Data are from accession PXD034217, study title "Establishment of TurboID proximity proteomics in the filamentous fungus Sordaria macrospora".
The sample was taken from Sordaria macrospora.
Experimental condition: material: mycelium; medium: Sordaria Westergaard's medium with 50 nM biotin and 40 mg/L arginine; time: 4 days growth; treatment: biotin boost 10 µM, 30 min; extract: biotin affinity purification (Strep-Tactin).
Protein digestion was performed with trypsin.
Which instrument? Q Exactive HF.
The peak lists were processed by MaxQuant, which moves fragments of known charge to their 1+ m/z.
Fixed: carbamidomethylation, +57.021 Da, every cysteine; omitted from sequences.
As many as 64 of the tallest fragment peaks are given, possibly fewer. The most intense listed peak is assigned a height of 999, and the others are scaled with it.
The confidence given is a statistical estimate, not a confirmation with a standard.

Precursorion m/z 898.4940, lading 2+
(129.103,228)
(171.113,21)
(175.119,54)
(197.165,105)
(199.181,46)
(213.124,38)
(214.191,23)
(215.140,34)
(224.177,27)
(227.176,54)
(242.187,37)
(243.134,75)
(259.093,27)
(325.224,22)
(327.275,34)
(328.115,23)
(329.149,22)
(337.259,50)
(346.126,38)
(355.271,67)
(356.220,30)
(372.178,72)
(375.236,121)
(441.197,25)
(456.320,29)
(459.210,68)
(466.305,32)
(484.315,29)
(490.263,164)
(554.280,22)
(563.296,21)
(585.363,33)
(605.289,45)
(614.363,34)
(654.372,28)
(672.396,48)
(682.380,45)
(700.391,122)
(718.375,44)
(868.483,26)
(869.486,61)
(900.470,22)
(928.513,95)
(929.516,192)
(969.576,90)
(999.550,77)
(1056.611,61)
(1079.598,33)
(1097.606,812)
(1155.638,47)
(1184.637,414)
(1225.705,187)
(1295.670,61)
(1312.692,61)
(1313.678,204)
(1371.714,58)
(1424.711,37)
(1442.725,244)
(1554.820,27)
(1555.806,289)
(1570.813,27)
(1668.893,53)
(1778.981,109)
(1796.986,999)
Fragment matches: 175.119 (y1), 375.236 (y3), 490.263 (y4), 605.289 (y5), 718.375 (y6), 928.513 (y8), 999.550 (y9), 242.187 (b2), 355.271 (b3), 484.315 (b4), 700.391 (b6), 868.483 (b8), 224.177 (b2-H2O), 337.259 (b3-H2O), 466.305 (b4-H2O), 682.380 (b6-H2O), 214.191 (a2), 327.275 (a3), 456.320 (a4), 672.396 (a6), 328.115 (int EES-H2O), 346.126 (int EES), 356.220 (int ILE), 372.178 (int LEE), 459.210 (int LEES), 554.280 (int PLLDD)
Candidate: KILEESPAPLLDDVTR
Match confidence: 0.99
Mods: none
Precursor mass error: +0.4 ppm
Matched intensity: 22%
Protein match: Uncharacterized protein (SMACR_01282, A0A8S8ZXI4)
Species: Sordaria macrospora
Observed mass: 1794.973 Da